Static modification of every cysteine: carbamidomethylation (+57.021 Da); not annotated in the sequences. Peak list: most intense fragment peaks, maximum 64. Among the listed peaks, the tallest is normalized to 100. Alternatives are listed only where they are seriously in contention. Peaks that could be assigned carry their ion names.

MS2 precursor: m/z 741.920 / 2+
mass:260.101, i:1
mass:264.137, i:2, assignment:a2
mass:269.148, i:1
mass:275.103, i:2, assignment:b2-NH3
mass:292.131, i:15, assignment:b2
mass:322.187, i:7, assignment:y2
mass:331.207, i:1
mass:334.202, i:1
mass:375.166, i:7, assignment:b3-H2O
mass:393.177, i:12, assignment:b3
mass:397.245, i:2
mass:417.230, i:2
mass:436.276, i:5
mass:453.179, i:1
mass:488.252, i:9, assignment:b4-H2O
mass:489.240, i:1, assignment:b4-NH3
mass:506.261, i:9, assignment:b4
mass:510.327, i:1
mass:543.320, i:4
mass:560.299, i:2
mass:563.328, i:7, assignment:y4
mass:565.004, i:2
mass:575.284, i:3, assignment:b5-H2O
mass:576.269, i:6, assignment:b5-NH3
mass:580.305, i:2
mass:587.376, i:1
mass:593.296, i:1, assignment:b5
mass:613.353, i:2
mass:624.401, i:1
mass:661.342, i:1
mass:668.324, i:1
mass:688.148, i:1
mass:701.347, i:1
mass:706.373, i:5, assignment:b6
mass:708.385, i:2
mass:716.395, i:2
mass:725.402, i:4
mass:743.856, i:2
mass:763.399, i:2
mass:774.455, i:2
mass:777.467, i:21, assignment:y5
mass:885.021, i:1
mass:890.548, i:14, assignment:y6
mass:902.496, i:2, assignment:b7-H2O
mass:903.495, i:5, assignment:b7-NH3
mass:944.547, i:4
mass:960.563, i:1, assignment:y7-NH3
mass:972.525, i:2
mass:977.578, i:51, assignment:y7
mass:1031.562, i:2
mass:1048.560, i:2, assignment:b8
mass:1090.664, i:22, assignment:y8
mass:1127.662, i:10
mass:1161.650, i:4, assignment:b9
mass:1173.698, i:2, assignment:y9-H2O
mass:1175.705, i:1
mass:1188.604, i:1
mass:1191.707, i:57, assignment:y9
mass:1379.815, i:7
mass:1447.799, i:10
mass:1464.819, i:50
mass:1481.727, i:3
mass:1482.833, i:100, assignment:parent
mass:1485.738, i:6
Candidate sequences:
- YQTLSLK(hib)QLFR, strong, 90%
Elemental formula: C69H111N17O19
Theoretical neutral mass: 1481.8242 Da
Matched intensity: 71%
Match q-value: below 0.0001
From protein: Structural maintenance of chromosomes protein 3 (Smc3, Q9CW03)
Protein positions: 957-967
Protein's organism: Mus musculus

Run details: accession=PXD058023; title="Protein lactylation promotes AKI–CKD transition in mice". The material is from Mus musculus. Protease: trypsin. The mass spectrometer was timsTOF Pro. Processing: isotope clusters collapsed and converted to charge 1; other peaks left as measured.